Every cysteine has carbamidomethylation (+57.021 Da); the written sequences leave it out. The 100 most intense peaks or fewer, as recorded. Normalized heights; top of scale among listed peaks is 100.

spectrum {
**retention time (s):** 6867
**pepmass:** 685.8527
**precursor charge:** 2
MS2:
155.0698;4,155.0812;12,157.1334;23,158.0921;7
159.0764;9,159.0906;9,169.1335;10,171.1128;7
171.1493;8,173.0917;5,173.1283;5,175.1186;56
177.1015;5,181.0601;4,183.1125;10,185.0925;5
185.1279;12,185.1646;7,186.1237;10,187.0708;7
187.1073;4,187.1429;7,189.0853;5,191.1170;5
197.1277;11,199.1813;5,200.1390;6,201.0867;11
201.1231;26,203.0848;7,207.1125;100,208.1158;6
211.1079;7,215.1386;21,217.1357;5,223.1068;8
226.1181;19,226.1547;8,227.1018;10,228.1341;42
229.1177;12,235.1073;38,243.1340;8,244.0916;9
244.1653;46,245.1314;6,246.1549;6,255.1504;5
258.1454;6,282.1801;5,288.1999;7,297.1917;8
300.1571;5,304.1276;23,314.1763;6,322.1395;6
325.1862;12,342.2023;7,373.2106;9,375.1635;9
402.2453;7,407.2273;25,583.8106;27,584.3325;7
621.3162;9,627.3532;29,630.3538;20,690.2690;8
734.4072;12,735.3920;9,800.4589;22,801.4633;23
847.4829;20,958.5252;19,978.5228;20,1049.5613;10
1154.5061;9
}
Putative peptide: SFSAMLIDVYPK (99%)
Formula: C64H99N13O18S; Calculated mass: 1369.6952 Da; Error: -3.2 ppm; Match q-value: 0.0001; Observed mass: 1369.691 Da; Order not shown by the fragments: S1-F2, D8-V9, P11-K12
Interpreted peaks: 207.1125 = a2 | 244.1653 = y2 | 235.1073 = b2 | 407.2273 = y3 | 304.1276 = b3-H2O | 978.5228 = y8 | 847.4829 = y7 | 734.4072 = y6 | 1049.5613 = y9 | 621.3162 = y5 | 375.1635 = b4-H2O | 226.1547 = y2-H2O | 342.2023 = int(LID) | 208.1158 = a2 13C | 322.1395 = b3

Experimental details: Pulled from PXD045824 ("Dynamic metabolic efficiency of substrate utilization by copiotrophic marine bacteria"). Species listed for the study: Alteromonas macleodii and Ruegeria pomeroyi DSS-3. Sample conditions: strain: DSS-3; material: cells; medium: acetate. Proteins were subjected to digestion with trypsin. Mass spectrometer used: Orbitrap Fusion.